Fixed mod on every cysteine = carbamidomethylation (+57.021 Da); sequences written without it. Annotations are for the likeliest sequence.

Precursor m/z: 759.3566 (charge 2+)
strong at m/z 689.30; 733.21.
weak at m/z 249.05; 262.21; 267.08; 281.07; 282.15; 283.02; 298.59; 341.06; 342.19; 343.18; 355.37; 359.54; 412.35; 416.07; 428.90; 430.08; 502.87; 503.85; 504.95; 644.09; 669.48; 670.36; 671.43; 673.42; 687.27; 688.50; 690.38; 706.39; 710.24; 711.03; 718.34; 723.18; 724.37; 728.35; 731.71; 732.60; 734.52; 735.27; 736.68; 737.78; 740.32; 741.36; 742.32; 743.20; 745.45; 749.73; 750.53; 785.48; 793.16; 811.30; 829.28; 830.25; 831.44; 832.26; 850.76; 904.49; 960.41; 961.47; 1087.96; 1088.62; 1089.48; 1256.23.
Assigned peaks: 262.21 (y2 +SR), 689.30 (y6), 831.44 (y8 +AA), 960.41 (y9 +E), 1088.62 (y10 +Q), 673.42 (y13^2 +SGI), 430.08 (b5), 829.28 (b9), 742.32 (y7-H2O), 669.48 (b7-H2O), 670.36 (b7-NH3), 740.32 (b8-H2O), 741.36 (b8-NH3), 811.30 (b9-H2O), 750.53 (parent-H2O^2), 690.38 (y6 13C), 743.20 (y7-H2O 13C), 830.25 (b9 13C), 832.26 (y8 13C), 961.47 (y9 13C), 1089.48 (y10 13C)
Rank 1: ATSGIQEAAPNTDSR
Confidence: highly likely
Mods: none
Calculated mass: 1516.7118 Da
Mass error: -8.6 ppm
Matched intensity: 35%
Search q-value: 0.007
Observed mass: 1516.699 Da

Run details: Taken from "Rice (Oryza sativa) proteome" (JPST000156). The origin of the sample is Oryza sativa. Sample conditions: material: undifferentiated cultured cells; extract: tryptic digest; fraction: IEF fraction 1. The proteins had been digested by trypsin. Instrument = LTQ Orbitrap. Fragment m/z values are accurate only to about 0.5.